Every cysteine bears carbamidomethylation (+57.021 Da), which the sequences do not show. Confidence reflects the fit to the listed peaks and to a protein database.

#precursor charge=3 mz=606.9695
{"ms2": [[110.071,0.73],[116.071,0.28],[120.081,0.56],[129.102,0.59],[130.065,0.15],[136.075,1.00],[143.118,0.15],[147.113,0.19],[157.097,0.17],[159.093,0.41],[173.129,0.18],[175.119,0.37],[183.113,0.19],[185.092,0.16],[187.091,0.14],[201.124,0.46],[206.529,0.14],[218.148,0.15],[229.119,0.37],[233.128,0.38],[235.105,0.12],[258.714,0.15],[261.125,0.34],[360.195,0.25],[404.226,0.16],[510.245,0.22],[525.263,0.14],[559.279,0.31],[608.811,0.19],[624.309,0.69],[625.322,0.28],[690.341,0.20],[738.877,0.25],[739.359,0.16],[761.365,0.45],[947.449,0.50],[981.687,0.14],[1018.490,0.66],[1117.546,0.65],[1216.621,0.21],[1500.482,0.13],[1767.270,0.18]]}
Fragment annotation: 136.075 is imm(Y) | 110.071 is imm(H) | 624.309 is y6 | 1018.490 is y9 | 1117.546 is y10 | 947.449 is y8 | 201.124 is a2 | 761.365 is y7 | 159.093 is imm(W) | 233.128 is int(PY-CO) | 229.119 is b2 | 175.119 is y1 | 261.125 is int(PY) | 559.279 is y10++ | 738.877 is y13++ | 1216.621 is y11 | 690.341 is y12++ | 608.811 is y11++ | 404.226 is y4
Peptide call: IDNPYVVAWHGYATGR, probability 0.99
Mods: none; Molecular formula: C84H119N23O23; Mass error: +1.0 ppm; Cleavages seen: 11 of 15; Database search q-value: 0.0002; Protein match: Klotho (KL, Q9UEF7); Position in protein: 237-252

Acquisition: The sample was sourced from Homo sapiens. Sample conditions: material: urine; method: Orbitrap Exploris 480, FAIMS 3 compensation voltages, 180 min gradient. Peptides were produced with trypsin as the protease. Note that fragmentation was by HCD.